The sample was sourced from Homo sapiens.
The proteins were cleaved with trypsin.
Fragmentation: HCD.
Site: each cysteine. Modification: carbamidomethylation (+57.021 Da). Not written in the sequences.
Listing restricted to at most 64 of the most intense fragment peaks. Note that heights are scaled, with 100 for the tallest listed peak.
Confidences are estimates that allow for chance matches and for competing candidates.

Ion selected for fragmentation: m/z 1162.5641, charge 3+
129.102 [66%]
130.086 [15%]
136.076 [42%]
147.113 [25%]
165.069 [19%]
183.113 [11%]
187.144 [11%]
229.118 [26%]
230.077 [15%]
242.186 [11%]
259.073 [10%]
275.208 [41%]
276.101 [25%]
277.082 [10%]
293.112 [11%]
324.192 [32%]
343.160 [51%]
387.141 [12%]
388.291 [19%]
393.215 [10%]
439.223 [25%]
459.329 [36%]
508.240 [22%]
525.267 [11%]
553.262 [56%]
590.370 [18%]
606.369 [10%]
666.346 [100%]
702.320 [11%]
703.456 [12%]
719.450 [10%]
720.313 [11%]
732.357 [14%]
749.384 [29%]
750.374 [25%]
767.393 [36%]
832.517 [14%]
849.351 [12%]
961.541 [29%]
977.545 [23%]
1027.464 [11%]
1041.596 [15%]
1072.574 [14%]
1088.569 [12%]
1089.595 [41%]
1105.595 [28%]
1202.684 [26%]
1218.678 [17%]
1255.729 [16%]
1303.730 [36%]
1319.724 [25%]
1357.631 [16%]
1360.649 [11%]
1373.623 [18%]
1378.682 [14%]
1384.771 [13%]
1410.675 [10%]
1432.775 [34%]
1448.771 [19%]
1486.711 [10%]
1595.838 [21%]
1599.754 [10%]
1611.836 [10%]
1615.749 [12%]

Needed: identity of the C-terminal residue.
Lysine, K.

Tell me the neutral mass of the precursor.
Computed: 3484.670 Da. Method: (m/z − 1.00728) × 3.

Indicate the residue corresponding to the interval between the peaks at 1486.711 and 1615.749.
The distance between the peaks is 129.038, which fits the residue mass of glutamate (E), 129.043.

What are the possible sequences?
#1 [Gln->pyro-Glu]-QVLDNLTM[Oxidation]EKSDLEM[Oxidation]QYETLQEELMALKK	confident

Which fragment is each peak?
147.113 is y1+ | 275.208 is y2+ | 388.291 is y3+ | 459.329 is y4+ | 590.370 is y5+ | 703.456 is y6+ | 961.541 is y8+ | 1089.595 is y9+ | 1202.684 is y10+ | 1303.730 is y11+ | 1432.775 is y12+ | 1595.838 is y13+ | 1410.675 is y23++ | 324.192 is b3+ | 439.223 is b4+ | 553.262 is b5+ | 666.346 is b6+ | 767.393 is b7+ | 1373.623 is b12+ | 1486.711 is b13+ | 1615.749 is b14+ | 1027.464 is b17++ | 129.102 is y1-H2O+ | 130.086 is y1-NH3+ | 1072.574 is y9-NH3+ | 1378.682 is y23-CH4SO++ | 749.384 is b7-H2O+ | 750.374 is b7-NH3+ | 183.113 is a2+ | 525.267 is a5+ | 229.118 is int LD | 230.077 is int DN | 242.186 is int LK | 276.101 is int M[Oxidation]Q | 293.112 is int YE | 343.160 is int LDN | 136.076 is Y immonium

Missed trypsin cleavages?
Count: 2. Location: after K10 and K28.

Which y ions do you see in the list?
y1, y2, y3, y4, y5, y6, y8, y9, y10, y11, y12, y13 and y23.

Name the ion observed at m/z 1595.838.
The annotation at m/z 1595.838 is y13+, which stands for the last 13 residues (YETLQEELMALKK), charge 1+.

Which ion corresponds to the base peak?
Assignment for m/z 666.346: b6+, i.e. the first 6 residues (QVLDNL), charge 1+.